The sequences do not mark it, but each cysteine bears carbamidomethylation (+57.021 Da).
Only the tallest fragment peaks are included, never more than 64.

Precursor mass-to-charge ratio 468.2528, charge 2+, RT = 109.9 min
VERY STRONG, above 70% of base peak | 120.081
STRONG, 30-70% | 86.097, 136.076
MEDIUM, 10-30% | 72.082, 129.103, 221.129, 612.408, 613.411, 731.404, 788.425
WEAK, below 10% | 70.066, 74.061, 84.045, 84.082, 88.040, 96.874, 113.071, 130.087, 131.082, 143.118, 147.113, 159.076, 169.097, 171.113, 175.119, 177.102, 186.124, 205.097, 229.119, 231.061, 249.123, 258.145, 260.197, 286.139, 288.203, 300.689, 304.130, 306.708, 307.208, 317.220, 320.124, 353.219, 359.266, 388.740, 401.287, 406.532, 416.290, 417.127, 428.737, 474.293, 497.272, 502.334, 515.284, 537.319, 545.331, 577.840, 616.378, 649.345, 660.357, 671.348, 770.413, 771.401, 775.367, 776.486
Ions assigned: 175.119 (y1+), 288.203 (y2+), 401.287 (y3+), 502.334 (y4+), 616.378 (y5+), 731.404 (y6+), 788.425 (y7+), 205.097 (b2+), 320.124 (b3+), 770.413 (y7-H2O+), 771.401 (y7-NH3+), 177.102 (a2+), 74.061 (immonium T), 86.097 (immonium L/I), 88.040 (immonium D), 120.081 (immonium F)
Putative peptide: FGDNTLLR
Confidence: 0.99
Runners-up: none in contention
PTMs: none
Formula: C41H66N12O13
Monoisotopic mass: 934.4872 Da
Precursor mass error: +4.1 ppm
Share of listed intensity explained: 47%
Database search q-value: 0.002

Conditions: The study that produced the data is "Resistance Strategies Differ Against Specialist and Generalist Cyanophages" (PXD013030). Conditions of this sample: organism: Synechococcus; treatment: cyanophage infection. Proteolysis: trypsin. Which instrument and fragmentation? Q Exactive and HCD.